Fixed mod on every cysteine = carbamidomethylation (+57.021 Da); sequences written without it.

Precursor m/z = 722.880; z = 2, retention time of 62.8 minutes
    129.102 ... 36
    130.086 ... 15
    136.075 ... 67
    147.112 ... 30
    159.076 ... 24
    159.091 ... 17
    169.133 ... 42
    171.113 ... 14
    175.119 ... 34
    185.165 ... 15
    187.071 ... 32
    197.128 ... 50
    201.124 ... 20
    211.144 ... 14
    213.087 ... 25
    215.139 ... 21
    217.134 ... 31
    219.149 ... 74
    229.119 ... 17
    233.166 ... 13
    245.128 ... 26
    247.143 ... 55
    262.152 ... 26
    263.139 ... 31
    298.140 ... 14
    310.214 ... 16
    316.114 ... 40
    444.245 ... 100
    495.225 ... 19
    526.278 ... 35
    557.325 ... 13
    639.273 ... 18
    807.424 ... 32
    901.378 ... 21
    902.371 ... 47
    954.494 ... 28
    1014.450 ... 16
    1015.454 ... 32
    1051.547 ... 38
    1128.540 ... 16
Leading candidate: FVFPFSYIPAEK (firm)
Calculated monoisotopic mass: 1443.7438 Da
Identified fragments: 129.102 is y1-H2O; 130.086 is y1-NH3; 136.075 is immonium Y; 147.112 is y1; 211.144 is int IP; 217.134 is int FP-CO; 219.149 is a2; 245.128 is int FP; 247.143 is b2; 298.140 is int PAE; 444.245 is y4; 495.225 is int PFSY; 526.278 is y9(2+); 557.325 is y5; 807.424 is y7; 954.494 is y8; 1051.547 is y9

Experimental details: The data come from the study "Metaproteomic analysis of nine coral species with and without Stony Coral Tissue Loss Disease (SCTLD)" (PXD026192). Conditions of this sample: organism: Dichocoenia stokesii; material: coral nubbin (tissue with skeleton). Digestion enzyme: trypsin. MS used: Orbitrap Fusion Lumos.